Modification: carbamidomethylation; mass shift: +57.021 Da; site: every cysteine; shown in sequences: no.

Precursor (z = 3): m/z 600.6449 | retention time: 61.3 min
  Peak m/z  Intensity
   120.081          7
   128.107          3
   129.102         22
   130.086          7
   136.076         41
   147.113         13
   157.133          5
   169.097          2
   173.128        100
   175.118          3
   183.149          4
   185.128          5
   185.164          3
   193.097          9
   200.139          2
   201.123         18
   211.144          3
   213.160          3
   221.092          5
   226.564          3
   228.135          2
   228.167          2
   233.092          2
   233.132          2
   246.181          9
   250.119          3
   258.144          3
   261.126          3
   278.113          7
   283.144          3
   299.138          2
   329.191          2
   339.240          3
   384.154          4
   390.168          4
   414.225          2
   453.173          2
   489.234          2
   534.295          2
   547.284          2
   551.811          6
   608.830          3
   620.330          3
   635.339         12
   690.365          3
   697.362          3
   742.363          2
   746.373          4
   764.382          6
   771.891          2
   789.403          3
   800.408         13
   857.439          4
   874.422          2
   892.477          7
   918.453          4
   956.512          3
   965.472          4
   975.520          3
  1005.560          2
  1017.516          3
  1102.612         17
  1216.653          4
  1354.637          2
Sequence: SLGYYNPLKEPYEVK
Match probability: 99%
Elemental formula: C85H126N18O25
Mass error: -0.7 ppm
Share of listed intensity explained: 78%
Cleavages seen: 11 of 14
Residues whose order the peaks leave open: S1-L2, P11-E13
What each peak is: y1-H2O at 129.102 | y1-NH3 at 130.086 | Y immonium at 136.076 | y1 at 147.113 | a2 at 173.128 | internal PL-CO at 183.149 | internal GY-CO at 193.097 | b2 at 201.123 | internal PL at 211.144 | internal GY at 221.092 | y2 at 246.181 | internal YN-CO at 250.119 | b3 at 258.144 | internal YN at 278.113 | internal PLK at 339.240 | internal GYY at 384.154 | internal EPY at 390.168 | internal PYEV at 489.234 | y9^2+ at 551.811 | y10^2+ at 608.830 | y5 at 635.339 | y11^2+ at 690.365 | y6-H2O at 746.373 | y6 at 764.382 | y12^2+ at 771.891 | y13^2+ at 800.408 | y7 at 892.477 | y8 at 1005.560 | y9 at 1102.612 | y10 at 1216.653

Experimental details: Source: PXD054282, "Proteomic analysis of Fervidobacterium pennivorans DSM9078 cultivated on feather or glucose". Source species: Fervidobacterium pennivorans DSM 9078. Sample conditions: strain: DSM 9078; genome: CP003260. The proteins underwent trypsin digestion. Data acquired on Orbitrap Exploris 480.